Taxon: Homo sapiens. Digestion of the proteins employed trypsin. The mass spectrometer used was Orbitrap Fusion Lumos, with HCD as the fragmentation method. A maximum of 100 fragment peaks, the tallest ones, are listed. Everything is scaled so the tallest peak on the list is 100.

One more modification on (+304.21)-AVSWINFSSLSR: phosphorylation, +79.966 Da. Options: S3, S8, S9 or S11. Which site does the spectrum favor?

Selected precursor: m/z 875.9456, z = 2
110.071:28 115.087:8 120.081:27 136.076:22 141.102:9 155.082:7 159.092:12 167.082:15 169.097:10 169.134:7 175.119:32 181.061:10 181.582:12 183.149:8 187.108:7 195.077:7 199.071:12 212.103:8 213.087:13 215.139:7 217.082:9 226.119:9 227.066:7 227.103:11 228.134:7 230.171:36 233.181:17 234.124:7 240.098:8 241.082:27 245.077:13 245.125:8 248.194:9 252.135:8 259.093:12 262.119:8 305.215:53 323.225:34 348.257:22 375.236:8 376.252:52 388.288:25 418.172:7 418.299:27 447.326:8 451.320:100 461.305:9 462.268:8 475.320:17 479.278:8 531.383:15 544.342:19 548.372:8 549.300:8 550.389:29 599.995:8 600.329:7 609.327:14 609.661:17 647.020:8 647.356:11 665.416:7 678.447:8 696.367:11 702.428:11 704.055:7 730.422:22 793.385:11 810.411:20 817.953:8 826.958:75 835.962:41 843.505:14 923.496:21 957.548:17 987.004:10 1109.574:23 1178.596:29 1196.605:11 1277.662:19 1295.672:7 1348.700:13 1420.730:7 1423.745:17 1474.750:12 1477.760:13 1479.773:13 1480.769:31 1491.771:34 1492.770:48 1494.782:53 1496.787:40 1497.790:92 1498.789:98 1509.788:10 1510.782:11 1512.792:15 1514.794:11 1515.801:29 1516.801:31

Agreement with y7 at 810.411, y8 at 923.496 and y9 at 1109.574 is found for S3 but not for S8. The observation of y7 at 810.411, y8 at 923.496 and y9 at 1109.574 is consistent with S3 and inconsistent with S9. Ion(s) y7 at 810.411, y8 at 923.496 and y9 at 1109.574: match for S3, no match for S11. Result: site S3, (+304.21)-AVS(+79.97)WINFSSLSR.

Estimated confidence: very high, 99%
Peak assignments: imm. F 120.081, imm. W 159.092, y1 175.119, y2-NH3 245.125, whole tag 305.215, a1 348.257, y3 375.236, b1 376.252, a2 447.326, y4 462.268, b2 475.320, b3-H3PO4 544.342, y5 549.300, y6 696.367, b4-H3PO4 730.422, y7-NH3 793.385, y7 810.411, p-H3PO4²⁺ 826.958, b5-H3PO4 843.505, y8 923.496, b6-H3PO4 957.548, y9 1109.574, y10-H3PO4 1178.596, y11-H3PO4 1277.662